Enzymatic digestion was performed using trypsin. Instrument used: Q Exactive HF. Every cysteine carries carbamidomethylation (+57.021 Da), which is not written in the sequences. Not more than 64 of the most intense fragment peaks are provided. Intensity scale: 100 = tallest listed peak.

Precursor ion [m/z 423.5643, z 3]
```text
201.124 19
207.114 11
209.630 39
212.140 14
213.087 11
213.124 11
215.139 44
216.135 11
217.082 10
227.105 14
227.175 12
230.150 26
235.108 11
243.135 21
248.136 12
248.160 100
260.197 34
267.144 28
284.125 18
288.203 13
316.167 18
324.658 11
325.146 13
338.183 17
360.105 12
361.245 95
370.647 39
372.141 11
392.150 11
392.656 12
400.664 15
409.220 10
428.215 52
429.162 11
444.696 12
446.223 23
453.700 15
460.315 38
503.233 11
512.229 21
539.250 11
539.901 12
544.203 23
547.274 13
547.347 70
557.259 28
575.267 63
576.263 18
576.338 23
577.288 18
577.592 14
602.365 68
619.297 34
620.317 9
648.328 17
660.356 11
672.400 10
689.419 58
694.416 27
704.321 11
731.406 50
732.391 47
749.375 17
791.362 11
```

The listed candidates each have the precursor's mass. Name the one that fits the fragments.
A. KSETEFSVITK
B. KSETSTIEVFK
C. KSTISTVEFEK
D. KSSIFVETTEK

Candidate A: KSETEFSVITK.

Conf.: 99%
Assignments: 216.135 -> b2 | 230.150 -> y2-H2O | 248.160 -> y2 | 361.245 -> y3 | 428.215 -> b4-H2O | 446.223 -> b4 | 460.315 -> y4 | 547.274 -> a5 | 547.347 -> y5 | 557.259 -> b5-H2O | 575.267 -> b5 | 694.416 -> y6 | 704.321 -> b6-H2O | 791.362 -> b7-H2O